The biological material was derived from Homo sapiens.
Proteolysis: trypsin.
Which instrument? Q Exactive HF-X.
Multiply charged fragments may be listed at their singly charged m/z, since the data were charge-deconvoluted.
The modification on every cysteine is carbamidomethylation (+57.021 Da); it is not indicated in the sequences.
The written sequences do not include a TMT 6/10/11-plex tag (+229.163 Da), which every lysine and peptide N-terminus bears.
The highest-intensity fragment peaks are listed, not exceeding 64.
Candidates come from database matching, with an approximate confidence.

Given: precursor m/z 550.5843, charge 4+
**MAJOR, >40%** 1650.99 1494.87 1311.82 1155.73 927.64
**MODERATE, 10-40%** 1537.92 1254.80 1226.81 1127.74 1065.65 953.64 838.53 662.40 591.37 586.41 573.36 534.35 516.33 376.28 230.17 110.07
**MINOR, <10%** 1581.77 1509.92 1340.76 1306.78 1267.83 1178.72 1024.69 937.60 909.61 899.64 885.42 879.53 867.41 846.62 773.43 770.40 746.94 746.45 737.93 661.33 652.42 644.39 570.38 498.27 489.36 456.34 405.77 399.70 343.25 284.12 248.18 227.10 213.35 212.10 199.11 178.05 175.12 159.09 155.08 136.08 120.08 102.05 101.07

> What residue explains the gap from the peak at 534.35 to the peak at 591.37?
The residue matching the gap of 57.02 is glycine (G), residue mass 57.02.

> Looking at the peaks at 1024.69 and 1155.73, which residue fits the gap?
Here the gap is 131.04, a match for methionine (M) with its residue mass of 131.04.

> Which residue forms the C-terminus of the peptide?
It is lysine (K).

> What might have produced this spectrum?
* LINKPMVGPEAGGTK, 99%

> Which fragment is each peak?
ion	m/z
y1	376.28
y3	534.35
y4	591.37
y5	662.40
b1	343.25
b2	456.34
b3	570.38
b4	927.64
b5	1024.69
b6	1155.73
b7	1254.80
b8	1311.82
b10	1537.92
y3-H2O	516.33
y4-H2O	573.36
y5-H2O	644.39
y6-H2O	773.43
a4	899.64
a6	1127.74
a7	1226.81
a10	1509.92
int. GP	155.08
int. PE-CO	199.11
int. PE	227.10
int. GPE	284.12
imm E	102.05
tag ion	230.17

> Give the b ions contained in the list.
b1, b2, b3, b4, b5, b6, b7, b8 and b10.

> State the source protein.
STE20-like serine/threonine-protein kinase (SLK, Q9H2G2), residues 584 to 598.

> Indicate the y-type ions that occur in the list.
y1, y3, y4 and y5.

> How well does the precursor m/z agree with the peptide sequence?
m/z (calc) = 550.5839; error = +0.7 ppm.